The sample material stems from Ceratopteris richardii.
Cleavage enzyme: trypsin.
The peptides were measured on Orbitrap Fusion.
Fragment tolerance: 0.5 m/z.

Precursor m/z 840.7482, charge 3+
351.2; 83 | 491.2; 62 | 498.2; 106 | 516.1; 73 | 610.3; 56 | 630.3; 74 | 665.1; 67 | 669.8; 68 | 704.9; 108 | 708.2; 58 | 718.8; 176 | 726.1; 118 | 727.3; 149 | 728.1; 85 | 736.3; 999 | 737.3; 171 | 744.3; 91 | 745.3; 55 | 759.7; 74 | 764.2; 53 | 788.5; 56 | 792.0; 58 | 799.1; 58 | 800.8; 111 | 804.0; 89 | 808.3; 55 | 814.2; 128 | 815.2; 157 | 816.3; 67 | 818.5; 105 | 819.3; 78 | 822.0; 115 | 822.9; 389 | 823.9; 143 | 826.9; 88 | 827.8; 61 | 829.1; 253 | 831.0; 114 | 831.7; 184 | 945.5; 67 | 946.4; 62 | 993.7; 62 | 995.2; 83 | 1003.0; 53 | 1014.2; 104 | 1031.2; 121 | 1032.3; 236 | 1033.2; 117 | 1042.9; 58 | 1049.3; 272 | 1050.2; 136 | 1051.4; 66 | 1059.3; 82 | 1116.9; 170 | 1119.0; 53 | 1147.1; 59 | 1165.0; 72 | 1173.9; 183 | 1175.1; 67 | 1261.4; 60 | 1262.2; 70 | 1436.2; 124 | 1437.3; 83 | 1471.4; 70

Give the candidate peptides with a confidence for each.
QVGNLVHDSVPISDDEANNEVIR, probability 99%

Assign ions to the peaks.
498.2 y4-H2O | 708.2 y19+++ | 727.3 y6-NH3 or y13-H2O++ | 736.3 y13++ | 744.3 y6 | 745.3 y6 13C | 815.2 y7 | 816.3 y7 13C | 1003.0 b19++ | 1059.3 y9 | 1116.9 b21++ | 1147.1 y21++ | 1173.9 b22++ | 1261.4 y11